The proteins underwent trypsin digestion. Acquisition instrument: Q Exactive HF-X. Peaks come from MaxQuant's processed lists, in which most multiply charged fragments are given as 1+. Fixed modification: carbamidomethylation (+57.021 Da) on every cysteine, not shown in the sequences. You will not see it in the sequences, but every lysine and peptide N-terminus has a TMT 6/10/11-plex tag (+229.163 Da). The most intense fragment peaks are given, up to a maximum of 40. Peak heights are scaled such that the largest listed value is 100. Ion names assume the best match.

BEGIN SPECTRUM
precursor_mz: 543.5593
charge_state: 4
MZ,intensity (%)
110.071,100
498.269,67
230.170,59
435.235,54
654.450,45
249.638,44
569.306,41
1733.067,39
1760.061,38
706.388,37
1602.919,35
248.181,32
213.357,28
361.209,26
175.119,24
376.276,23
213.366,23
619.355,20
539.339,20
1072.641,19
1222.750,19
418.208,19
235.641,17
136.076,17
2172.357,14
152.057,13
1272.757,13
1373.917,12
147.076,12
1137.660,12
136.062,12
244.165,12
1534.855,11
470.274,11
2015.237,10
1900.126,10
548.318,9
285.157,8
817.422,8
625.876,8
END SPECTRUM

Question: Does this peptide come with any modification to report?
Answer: No modifications to list.

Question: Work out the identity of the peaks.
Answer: immonium H at 110.071 | b2 at 498.269 | cleaved tag at 230.170 | y3 at 435.235 | b2^2 at 249.638 | b3 at 569.306 | y6 at 706.388 | y13 at 1602.919 | b1 at 361.209 | y1 at 175.119 | y5 at 619.355 | y3-NH3 at 418.208 | immonium Y at 136.076 | b7 at 1137.660 | b11-H2O at 1534.855 | a2 at 470.274 | y4 at 548.318 | b3^2 at 285.157 | y7-NH3 at 817.422 | b8^2 at 625.876

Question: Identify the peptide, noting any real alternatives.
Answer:
* MHAPGKGLSQSALPYR [99%]

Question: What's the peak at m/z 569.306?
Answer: mz=569.306; ion=b3; description=the first 3 residues (MHA), charge 1+